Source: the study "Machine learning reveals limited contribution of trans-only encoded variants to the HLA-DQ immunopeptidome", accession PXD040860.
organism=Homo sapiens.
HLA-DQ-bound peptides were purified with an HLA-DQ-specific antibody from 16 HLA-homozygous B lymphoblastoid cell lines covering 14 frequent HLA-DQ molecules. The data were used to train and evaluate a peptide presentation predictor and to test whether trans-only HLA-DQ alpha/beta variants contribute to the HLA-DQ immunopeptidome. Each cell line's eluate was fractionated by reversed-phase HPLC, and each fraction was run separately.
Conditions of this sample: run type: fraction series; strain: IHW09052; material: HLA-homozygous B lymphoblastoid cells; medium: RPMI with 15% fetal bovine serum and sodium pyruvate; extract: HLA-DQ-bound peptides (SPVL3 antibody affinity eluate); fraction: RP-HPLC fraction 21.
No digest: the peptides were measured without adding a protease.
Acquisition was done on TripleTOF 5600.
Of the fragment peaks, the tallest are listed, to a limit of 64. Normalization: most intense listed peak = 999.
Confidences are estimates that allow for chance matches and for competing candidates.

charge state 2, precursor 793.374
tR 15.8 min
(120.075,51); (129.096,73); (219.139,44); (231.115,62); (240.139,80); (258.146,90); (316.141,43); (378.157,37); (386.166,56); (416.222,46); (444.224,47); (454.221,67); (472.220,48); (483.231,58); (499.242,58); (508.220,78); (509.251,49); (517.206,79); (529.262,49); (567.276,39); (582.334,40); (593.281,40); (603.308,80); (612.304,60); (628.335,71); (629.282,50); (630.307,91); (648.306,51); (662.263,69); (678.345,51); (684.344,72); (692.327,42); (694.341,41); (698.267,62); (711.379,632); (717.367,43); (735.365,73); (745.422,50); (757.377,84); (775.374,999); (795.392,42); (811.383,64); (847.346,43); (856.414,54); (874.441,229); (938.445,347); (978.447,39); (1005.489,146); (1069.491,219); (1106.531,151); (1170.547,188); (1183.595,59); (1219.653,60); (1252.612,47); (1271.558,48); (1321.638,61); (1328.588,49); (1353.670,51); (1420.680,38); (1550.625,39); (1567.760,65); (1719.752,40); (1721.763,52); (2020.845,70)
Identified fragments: 508.220 (y4), 775.374 (y7), 938.445 (y8), 1069.491 (y9), 1170.547 (y10), 1271.558 (y11), 1328.588 (y12), 258.146 (b3), 416.222 (b5), 648.306 (b7), 1420.680 (b14), 444.224 (y4-CH4SO), 711.379 (y7-CH4SO), 757.377 (y7-H2O), 874.441 (y8-CH4SO), 1005.489 (y9-CH4SO), 1106.531 (y10-CH4SO), 240.139 (b3-H2O), 499.242 (b6-H2O)
Possible sequences:
#1 LSGGTTMYPGIADRM(+15.99), secure, 98%
Modifications: oxidation on M15 | Chemical formula: C66H108N18O23S2 | Calculated monoisotopic mass: 1584.7276 Da | Matched intensity: 59% | Measured neutral mass: 1584.733 Da